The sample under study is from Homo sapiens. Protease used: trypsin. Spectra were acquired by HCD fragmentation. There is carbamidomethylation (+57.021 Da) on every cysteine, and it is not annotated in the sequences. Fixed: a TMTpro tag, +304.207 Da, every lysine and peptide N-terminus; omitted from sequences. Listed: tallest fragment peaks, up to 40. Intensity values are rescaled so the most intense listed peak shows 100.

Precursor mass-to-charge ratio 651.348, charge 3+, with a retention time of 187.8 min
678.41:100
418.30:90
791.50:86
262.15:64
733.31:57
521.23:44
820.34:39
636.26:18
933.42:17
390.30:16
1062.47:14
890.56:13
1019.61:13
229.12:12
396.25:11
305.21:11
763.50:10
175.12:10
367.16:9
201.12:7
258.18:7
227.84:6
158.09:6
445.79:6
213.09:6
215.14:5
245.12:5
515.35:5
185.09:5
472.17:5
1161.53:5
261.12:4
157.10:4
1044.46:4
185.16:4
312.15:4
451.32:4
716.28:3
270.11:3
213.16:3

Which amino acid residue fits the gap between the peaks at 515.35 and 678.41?
Observed 163.06, residue mass 163.06, matched to tyrosine (Y).

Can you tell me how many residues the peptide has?
Residues: 15.

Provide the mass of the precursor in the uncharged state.
The calculation (m/z − 1.00728) × 3 returns 1951.022 Da.

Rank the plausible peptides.
1. LPYLVELSPDGSDSR, near certain, 99%

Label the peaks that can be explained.
157.10 (int(SP-28)); 158.09 (y1-17); 175.12 (y1); 185.09 (int(SP)); 185.16 (int(LV-28)); 201.12 (int(LS)); 213.09 (int(PD)); 213.16 (int(LV)); 229.12 (int(VE)); 245.12 (y2-17); 261.12 (int(PY)); 262.15 (y2); 270.11 (int(PDG)); 305.21 (whole tag); 367.16 (y7(2+)); 390.30 (a1); 418.30 (b1); 472.17 (int(PDGSD)); 515.35 (b2); 521.23 (y5); 636.26 (y6); 678.41 (b3); 716.28 (y7-17); 733.31 (y7); 763.50 (a4); 791.50 (b4); 820.34 (y8); 890.56 (b5); 933.42 (y9); 1019.61 (b6); 1044.46 (y10-18); 1062.47 (y10); 1161.53 (y11)

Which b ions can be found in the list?
b1, b2, b3, b4, b5 and b6.